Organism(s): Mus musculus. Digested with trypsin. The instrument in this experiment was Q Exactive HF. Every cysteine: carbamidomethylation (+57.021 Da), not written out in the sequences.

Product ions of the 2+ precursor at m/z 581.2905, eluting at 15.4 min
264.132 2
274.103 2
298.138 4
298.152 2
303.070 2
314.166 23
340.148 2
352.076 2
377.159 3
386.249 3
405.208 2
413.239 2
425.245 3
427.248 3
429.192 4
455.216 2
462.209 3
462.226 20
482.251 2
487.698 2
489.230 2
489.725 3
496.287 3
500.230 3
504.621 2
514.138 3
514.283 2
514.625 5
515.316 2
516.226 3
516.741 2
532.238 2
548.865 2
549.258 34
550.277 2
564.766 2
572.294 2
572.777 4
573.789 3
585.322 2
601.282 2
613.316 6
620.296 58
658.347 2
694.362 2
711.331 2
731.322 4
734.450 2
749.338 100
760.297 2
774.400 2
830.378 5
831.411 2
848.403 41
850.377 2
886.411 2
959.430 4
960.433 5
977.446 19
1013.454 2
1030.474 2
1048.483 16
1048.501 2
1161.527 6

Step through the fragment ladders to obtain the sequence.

Charge 2+ and m/z 581.2905 put the neutral mass of the precursor at 1160.566 Da.

Reading from the C-terminal end, the y series starts at water plus a proton (19.018):
y? 405.208: +386.190 = a gap (residues unknown)
y? 462.226: +57.018 = G
y? 549.258: +87.032 = S
y? 620.296: +71.038 = A
y? 749.338: +129.042 = E
y? 848.403: +99.065 = V
y? 977.446: +129.043 = E
y? 1048.483: +71.037 = A
Gap between the last y ion and the whole peptide (MH+): 113.09 = L/I

The b series is read from the N-terminus and starts from a proton (1.007):
b? 314.166: +313.159 = a gap (residues unknown)
b? 413.239: +99.073 = V
b? 613.316: +200.077 = a gap that may be A + E (this step gives no order)
b? 886.411: +273.095 = a gap that may be C(+57.02) + L/I, or S + W (this step gives no order)
The gap from the last b ion to the whole peptide (MH+, less water) is 257.15, which corresponds to a gap that may be E + K, or R + T (this step gives no order)

Joining the ladders at b 886.411 and y 405.208: 129.04 = E

These steps get as far as LAEVEASGE[257.15 Da], leaving the gaps open. Any L could be I.

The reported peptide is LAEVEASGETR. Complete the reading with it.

The gap of 257.15 is TR, calculated 257.149.
Calculated mass 1160.567 Da; observed 1160.566 Da.

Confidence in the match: confident, 99%
Peak assignments: 274.103: int SGE, 314.166: b3, 405.208: y3, 413.239: b4, 429.192: int AEVE, 462.226: y4, 489.230: y9^2, 516.226: y10-NH3^2, 532.238: y5-NH3, 549.258: y5, 572.777: precursor-NH3^2, 585.322: a6, 613.316: b6, 620.296: y6, 731.322: y7-H2O, 749.338: y7, 848.403: y8, 886.411: b9, 959.430: y9-H2O, 960.433: y9-NH3, 977.446: y9, 1030.474: y10-H2O, 1048.483: y10